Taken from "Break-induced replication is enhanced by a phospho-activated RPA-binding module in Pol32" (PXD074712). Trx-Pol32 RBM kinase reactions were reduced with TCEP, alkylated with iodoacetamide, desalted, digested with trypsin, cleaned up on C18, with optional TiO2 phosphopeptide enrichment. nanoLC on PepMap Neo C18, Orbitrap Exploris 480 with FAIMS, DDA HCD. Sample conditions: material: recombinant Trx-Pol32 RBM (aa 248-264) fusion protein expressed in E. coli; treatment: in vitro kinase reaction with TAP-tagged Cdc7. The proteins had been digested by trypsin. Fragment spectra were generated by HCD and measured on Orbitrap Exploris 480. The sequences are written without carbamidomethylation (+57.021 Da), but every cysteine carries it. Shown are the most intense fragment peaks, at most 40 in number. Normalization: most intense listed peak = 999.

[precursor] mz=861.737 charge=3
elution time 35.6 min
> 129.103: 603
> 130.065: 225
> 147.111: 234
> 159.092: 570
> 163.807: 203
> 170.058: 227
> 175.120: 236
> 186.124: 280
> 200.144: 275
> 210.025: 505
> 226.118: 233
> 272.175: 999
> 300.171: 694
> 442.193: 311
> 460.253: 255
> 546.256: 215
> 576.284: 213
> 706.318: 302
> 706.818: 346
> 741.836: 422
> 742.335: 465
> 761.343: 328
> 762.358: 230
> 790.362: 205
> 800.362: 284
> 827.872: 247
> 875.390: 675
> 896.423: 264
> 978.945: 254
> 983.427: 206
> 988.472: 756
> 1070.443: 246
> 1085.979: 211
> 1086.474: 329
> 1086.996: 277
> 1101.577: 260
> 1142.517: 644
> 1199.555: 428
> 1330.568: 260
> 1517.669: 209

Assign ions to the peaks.
ion	m/z
y1 +R	175.120
y4 +EVG	460.253
y7 +ADD	761.343
y8 +N	875.390
y9 +I	988.472
y15^2+	827.872
y16^2+ +H	896.423
y19^2+ +YSE	1085.979
y20^2+ +L	1142.517
b2 +WL	300.171
b11^2+	706.318
b12^2+ +A	741.836
a2	272.175
Imm-W	159.092
b11^2+ iso1	706.818
b12^2+ iso1	742.335
y19^2+ iso1	1086.474

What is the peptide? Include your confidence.
WLLYSEHHCGQAIINADDEVGR
Reliability: very strong, 99%

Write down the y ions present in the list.
y1, y4, y7, y8, y9, y15, y16, y19 and y20.

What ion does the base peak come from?
m/z 272.175 corresponds to a2, i.e. the first 2 residues (WL), charge 1+, minus CO.

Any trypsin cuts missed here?
Zero missed sites.

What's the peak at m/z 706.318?
The ion b11^2+ gives the peak at m/z 706.318; it corresponds to the first 11 residues (WLLYSEHHCGQ), charge 2+.